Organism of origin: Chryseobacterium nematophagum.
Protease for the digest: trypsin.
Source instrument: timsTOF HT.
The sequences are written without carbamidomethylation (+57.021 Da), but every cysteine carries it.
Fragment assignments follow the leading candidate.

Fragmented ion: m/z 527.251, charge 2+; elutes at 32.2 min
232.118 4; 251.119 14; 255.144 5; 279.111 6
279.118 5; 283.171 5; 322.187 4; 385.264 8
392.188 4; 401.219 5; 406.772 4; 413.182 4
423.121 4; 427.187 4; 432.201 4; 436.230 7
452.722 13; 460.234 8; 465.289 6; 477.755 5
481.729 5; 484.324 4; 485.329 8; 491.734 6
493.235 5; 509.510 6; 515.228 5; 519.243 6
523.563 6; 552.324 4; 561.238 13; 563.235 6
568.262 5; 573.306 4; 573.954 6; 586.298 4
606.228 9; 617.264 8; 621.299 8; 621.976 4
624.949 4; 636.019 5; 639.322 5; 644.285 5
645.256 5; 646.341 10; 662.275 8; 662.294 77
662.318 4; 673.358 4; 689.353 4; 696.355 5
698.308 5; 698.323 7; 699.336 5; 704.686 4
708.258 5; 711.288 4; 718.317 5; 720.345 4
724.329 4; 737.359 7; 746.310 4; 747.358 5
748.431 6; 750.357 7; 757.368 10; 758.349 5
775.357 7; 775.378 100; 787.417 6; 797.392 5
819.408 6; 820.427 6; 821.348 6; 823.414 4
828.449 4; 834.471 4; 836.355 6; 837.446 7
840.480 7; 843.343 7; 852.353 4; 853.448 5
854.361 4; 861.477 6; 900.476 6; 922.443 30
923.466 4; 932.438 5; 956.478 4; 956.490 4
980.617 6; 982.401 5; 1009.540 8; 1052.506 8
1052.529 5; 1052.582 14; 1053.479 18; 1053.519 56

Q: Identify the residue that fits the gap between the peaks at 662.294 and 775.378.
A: A difference of 113.084 is observed; it matches leucine or isoleucine (L/I), residue mass 113.084.

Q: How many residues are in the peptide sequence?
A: It has 8 residues.

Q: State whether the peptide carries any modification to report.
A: Negative.

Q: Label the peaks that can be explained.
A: 251.119 a2 | 255.144 y2-NH3 | 279.118 b2 | 432.201 y3 | 452.722 y7-H2O 2+ | 561.238 y4 | 644.285 y5-H2O | 645.256 y5-NH3 | 662.294 y5 | 757.368 y6-H2O | 758.349 y6-NH3 | 775.378 y6 | 922.443 y7 | 1053.479 prec

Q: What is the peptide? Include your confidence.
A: MFLTECPR (confidence 99%)